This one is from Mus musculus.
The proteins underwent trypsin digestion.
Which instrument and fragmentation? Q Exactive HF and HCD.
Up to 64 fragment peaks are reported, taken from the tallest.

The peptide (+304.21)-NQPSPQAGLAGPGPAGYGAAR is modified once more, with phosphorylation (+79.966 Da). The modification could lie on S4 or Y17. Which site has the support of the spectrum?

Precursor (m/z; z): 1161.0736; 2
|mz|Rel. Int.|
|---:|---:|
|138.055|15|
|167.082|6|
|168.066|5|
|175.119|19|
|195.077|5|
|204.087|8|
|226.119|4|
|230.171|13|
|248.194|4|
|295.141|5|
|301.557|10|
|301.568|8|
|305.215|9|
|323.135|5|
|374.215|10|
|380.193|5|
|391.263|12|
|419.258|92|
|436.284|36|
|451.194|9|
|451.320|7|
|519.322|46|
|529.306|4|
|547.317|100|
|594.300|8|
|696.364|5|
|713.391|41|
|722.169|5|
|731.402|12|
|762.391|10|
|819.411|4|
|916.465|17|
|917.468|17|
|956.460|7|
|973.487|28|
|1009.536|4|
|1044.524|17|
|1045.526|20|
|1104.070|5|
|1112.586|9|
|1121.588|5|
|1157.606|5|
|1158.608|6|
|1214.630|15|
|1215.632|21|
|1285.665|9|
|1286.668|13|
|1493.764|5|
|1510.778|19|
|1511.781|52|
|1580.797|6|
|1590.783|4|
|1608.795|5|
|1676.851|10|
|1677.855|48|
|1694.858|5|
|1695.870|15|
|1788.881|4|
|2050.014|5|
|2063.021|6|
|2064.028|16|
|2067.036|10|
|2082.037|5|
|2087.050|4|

The modification lies on S4, hence (+304.21)-NQPS(+79.97)PQAGLAGPGPAGYGAAR. When tested against y(11) at 973.487, y(12) at 1044.524 and y(17) at 1510.778, the placement at S4 holds and the placement at Y17 does not.

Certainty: secure, 99%
Explained peaks: 175.119 is y(1) | 226.119 is QP internal | 305.215 is cleaved tag | 374.215 is y(4) | 380.193 is PGPAG internal | 391.263 is a(1) | 419.258 is b(1) | 519.322 is a(2) | 529.306 is b(2)-18 | 547.317 is b(2) | 594.300 is y(6) | 713.391 is b(4)-98 | 762.391 is y(8) | 819.411 is y(9) | 916.465 is y(10) | 917.468 is y(10)+i | 956.460 is y(11)-17 | 973.487 is y(11) | 1009.536 is b(7)-98 | 1044.524 is y(12) | 1045.526 is y(12)+i | 1157.606 is y(13) | 1158.608 is y(13)+i | 1214.630 is y(14) | 1215.632 is y(14)+i | 1285.665 is y(15) | 1286.668 is y(15)+i | 1493.764 is y(17)-17 | 1510.778 is y(17) | 1676.851 is y(19)-98